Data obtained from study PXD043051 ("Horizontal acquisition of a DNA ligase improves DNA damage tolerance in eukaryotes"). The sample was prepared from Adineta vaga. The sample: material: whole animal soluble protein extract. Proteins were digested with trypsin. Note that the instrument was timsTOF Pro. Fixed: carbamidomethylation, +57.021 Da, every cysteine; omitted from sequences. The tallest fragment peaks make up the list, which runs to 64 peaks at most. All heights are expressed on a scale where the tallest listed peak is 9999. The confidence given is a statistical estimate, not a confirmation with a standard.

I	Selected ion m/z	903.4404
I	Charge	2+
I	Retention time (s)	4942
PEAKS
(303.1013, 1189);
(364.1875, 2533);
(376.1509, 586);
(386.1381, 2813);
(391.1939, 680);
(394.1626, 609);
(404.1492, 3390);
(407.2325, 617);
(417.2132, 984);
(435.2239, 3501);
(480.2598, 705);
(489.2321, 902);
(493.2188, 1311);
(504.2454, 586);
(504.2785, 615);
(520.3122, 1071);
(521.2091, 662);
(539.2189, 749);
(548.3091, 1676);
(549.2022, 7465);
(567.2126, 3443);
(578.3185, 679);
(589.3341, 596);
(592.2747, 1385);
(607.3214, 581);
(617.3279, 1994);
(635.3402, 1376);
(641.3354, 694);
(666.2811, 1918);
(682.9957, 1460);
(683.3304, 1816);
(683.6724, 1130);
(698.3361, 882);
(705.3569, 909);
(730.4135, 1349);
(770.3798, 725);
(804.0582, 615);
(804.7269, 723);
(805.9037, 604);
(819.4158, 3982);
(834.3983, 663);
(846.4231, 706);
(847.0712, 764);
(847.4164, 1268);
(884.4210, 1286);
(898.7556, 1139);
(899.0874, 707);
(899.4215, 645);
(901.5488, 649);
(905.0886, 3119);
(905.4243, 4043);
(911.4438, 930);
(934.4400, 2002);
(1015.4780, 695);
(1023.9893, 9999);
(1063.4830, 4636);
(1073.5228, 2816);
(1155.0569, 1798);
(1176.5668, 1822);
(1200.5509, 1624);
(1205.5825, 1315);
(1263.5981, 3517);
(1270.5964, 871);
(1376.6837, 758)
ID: YITEVGTMNVFMCIK
Confidence: 60%
Peak assignments: y5 (698.3361), y7 (911.4438), y10 (1200.5509), y10-NH3^2 (592.2747), b4-H2O (489.2321)